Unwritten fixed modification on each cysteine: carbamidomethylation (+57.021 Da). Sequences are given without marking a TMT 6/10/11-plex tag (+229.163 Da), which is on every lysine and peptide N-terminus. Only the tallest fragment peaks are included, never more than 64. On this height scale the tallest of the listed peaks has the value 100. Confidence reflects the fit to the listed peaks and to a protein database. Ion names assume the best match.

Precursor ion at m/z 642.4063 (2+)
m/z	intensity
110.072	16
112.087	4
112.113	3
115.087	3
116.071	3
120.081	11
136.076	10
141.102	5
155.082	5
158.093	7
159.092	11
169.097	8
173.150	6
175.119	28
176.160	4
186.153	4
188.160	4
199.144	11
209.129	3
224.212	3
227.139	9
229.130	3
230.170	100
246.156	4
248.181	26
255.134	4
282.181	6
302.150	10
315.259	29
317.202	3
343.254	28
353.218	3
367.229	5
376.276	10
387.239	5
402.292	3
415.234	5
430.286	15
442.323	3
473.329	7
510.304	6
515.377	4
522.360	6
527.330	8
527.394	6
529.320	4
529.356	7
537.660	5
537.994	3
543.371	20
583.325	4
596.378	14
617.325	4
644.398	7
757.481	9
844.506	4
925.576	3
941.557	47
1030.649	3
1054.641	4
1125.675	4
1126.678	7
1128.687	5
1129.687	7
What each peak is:
  175.119 y1 +R
  246.156 y2 +A
  527.330 y5 +PAI
  844.506 y8 +GFL
  941.557 y9 +P
  343.254 b1 +L
  644.398 b4 +PGF
  757.481 b5 +L
  925.576 b7 +PA
  158.093 y1-NH3
  229.130 y2-NH3
  510.304 y5-NH3
  315.259 a1
  282.181 internal LPA
  302.150 internal PGF
  353.218 internal PAIA
  415.234 internal PGFL
  583.325 internal PGFLPA
  112.087 imm(R-NH3)
  120.081 imm(F)
  230.170 cleaved tag
Rank 1: LPGFLPAIAR
Conf.: 0.99
PTMs: only the fixed ones; Calculated mass: 1282.7964 Da; Precursor mass error: +1.3 ppm; Intensity explained: 53%; Organism: Synechococcus elongatus; Measured neutral mass: 1282.798 Da; Residues the ladder does not order: G3-F4, P6-A7

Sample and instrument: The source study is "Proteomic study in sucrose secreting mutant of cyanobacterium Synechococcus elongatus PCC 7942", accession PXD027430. The sample analysed here came from Synechococcus elongatus PCC 7942 = FACHB-805. Sample details: strain: PCC 7942. Enzymatic digestion was performed using trypsin. Instrument | Q Exactive HF.